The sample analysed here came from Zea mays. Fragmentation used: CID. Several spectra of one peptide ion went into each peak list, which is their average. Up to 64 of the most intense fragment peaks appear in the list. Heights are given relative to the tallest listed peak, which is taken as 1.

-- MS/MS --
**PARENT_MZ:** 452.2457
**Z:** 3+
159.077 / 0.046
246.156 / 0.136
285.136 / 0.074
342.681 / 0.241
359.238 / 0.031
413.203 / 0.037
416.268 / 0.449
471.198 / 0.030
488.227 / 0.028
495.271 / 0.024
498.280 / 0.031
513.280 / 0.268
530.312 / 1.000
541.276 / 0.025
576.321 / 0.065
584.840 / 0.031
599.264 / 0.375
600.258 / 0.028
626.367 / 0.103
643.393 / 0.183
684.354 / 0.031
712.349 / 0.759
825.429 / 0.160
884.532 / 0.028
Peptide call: DAFHQILNGLAR
Assignment confidence: secure
Modified residues: none
Formula: C60H95N19O17
Calculated monoisotopic mass: 1353.7153 Da
Matched intensity: 92%
Backbone bonds with an ion: 8 of 11
Order not fixed by the main ion series: D1-A2, F3-H4, A11-R12
Peak identities: a2 (159.077); y2 (246.156); int(FH) (285.136); y3 (359.238); b7(2+) (413.203); y4 (416.268); b4 (471.198); y5-NH3 (513.280); y5 (530.312); y10-NH3(2+) (576.321); y10(2+) (584.840); b5 (599.264); b5 13C (600.258); y6-NH3 (626.367); y6 (643.393); a6 (684.354); b6 (712.349); b7 (825.429); y8 (884.532)